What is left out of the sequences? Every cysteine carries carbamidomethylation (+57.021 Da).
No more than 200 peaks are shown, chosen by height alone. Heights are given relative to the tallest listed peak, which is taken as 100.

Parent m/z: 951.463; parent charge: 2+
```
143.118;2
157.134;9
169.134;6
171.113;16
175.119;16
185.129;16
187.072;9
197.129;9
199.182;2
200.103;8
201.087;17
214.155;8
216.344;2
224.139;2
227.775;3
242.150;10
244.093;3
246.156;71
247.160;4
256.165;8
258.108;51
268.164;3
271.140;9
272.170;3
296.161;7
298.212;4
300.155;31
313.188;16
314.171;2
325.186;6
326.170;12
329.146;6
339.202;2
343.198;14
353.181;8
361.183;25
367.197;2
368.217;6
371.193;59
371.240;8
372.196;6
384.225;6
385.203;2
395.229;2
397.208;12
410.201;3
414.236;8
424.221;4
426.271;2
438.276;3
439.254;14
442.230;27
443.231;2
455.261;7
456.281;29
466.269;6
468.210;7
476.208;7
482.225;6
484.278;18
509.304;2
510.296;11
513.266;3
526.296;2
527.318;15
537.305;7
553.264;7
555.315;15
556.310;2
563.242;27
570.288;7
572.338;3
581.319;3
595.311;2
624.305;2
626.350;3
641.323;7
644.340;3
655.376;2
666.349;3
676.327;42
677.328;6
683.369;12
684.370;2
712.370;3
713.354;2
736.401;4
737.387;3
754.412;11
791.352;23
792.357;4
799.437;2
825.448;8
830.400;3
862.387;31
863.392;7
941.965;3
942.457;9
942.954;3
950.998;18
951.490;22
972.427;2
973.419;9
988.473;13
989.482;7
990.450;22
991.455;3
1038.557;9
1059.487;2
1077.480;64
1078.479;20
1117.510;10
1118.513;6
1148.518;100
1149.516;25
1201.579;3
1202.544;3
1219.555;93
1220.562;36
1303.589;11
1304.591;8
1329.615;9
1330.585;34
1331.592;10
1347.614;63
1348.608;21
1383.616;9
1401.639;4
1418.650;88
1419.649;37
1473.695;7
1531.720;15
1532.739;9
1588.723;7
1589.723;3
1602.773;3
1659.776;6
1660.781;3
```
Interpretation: LGEALAQAASQADLSDDAR
Estimated confidence: high, 99%
Other possibilities: none found
PTMs: none
Calculated monoisotopic mass: 1900.9126 Da
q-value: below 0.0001
From protein: Metal-dependent carboxypeptidase (MXAN_5988, Q1CZQ0)
Protein positions: 62-80
Species: Myxococcus xanthus
Neutral mass: 1900.911 Da
Residues the ladder does not order: L1-G2
Assignments: 143.118 is a_2 | 157.134 is int AL-CO | 171.113 is b_2 | 175.119 is y_1 | 185.129 is int AL | 187.072 is int GE | 200.103 is int AQ | 201.087 is int EA | 246.156 is y_2 | 247.160 is y_2+i | 256.165 is int ALA | 258.108 is int GEA | 271.140 is int AQA | 296.161 is int EAL-H2O | 300.155 is b_3 | 313.188 is int LAQ | 314.171 is int EAL | 343.198 is a_4 | 353.181 is b_4-H2O | 361.183 is y_3 | 371.193 is b_4 | 372.196 is b_4+i | 384.225 is int ALAQ | 456.281 is a_5 | 466.269 is b_5-H2O | 476.208 is y_4 | 484.278 is b_5 | 527.318 is a_6 | 537.305 is b_6-H2O | 555.315 is b_6 | 563.242 is y_5 | 655.376 is a_7 | 666.349 is b_7-NH3 | 676.327 is y_6 | 677.328 is y_6+i | 683.369 is b_7 | 684.370 is b_7+i | 736.401 is b_8-H2O | 737.387 is b_8-NH3 | 754.412 is b_8 | 791.352 is y_7 | 792.357 is y_7+i | 825.448 is b_9 | 862.387 is y_8 | 863.392 is y_8+i | 942.457 is precursor-H2O²⁺ | 942.954 is precursor-H2O²⁺+i | 973.419 is y_9-NH3 | 990.450 is y_9 | 991.455 is y_9+i | 1077.480 is y_10 | 1078.479 is y_10+i | 1148.518 is y_11 | 1149.516 is y_11+i | 1219.555 is y_12 | 1220.562 is y_12+i | 1329.615 is y_13-H2O | 1330.585 is y_13-NH3 | 1331.592 is y_13-NH3+i | 1347.614 is y_13 | 1348.608 is y_13+i | 1418.650 is y_14 | 1419.649 is y_14+i | 1602.773 is y_16

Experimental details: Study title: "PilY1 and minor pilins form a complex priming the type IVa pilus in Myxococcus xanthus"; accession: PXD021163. In terms of species, the sample is from Myxococcus xanthus DK 1622. The proteins had been digested by trypsin. The spectra were recorded on Q Exactive.